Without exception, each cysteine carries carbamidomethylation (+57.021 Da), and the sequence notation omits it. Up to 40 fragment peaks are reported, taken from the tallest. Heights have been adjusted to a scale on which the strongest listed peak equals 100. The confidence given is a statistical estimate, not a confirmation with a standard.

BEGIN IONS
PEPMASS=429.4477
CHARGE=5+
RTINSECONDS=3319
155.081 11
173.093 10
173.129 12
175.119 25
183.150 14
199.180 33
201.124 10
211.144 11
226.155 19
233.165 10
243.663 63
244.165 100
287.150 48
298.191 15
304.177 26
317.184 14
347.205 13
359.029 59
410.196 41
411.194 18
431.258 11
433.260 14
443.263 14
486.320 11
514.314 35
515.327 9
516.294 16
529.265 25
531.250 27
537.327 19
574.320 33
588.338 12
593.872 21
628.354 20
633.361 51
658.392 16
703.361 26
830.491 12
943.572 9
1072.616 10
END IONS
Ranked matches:
  FRPLNEAEILRGDKFIPK, strong, 90%
Formula: C99H159N27O26
Backbone bonds with an ion: 7 of 17
Neutral mass: 2142.202 Da
Residues the ladder does not order: F1-R2, P3-L4, E6-A7, L10-I16, P17-K18
Ions assigned:
  226.155 y2-H2O
  244.165 y2
  287.150 b2-NH3
  304.177 b2
  486.320 a4
  514.314 b4
  537.327 y9(2+)
  593.872 y10(2+)
  628.354 b5
  658.392 y11(2+)

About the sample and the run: Organisms in this study: Homo sapiens and Mus musculus. The peptides come from proteins digested with trypsin. The mass spectrometer used was Q Exactive, with HCD as the fragmentation method.